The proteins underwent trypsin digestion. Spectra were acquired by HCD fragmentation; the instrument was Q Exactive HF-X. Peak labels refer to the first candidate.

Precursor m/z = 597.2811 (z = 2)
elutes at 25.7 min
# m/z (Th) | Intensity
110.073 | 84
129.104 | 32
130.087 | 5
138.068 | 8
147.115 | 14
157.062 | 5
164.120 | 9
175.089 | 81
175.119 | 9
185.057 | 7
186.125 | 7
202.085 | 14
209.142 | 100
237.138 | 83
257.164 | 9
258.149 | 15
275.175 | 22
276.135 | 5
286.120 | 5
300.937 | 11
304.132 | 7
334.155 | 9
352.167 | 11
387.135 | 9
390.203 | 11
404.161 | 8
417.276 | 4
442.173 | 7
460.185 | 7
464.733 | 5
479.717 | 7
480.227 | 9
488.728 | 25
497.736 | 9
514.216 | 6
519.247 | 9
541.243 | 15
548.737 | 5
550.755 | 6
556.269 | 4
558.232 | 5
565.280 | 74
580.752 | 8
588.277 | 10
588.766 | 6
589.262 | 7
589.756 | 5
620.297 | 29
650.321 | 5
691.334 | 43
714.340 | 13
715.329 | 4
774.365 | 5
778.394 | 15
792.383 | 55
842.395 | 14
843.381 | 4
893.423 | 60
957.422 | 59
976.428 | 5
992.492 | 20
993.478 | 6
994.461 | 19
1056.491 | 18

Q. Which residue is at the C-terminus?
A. Arginine [R].

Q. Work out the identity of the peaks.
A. y1 +R 175.119, y7 842.395, y8 +D 957.422, y9 +V 1056.491, b2 +HV 237.138, b3 +D 352.167, b4 +Q 480.227, y7-CH4SO 778.394, y8-CH4SO 893.423, y9-CH4SO 992.492, b3-H2O 334.155, a2 209.142, precursor-CH4SO++ 565.280, precursor-H2O++ 588.277, precursor-NH3++ 588.766, imm(H) 110.073

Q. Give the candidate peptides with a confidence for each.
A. {"HVDQSFGM[+15.9949]TR": 0.99}

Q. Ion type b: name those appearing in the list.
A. b2, b3 and b4.

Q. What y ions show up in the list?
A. y1, y7, y8 and y9.

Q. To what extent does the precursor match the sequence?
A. m/z (calc) = 597.2720; error = +15.2 ppm.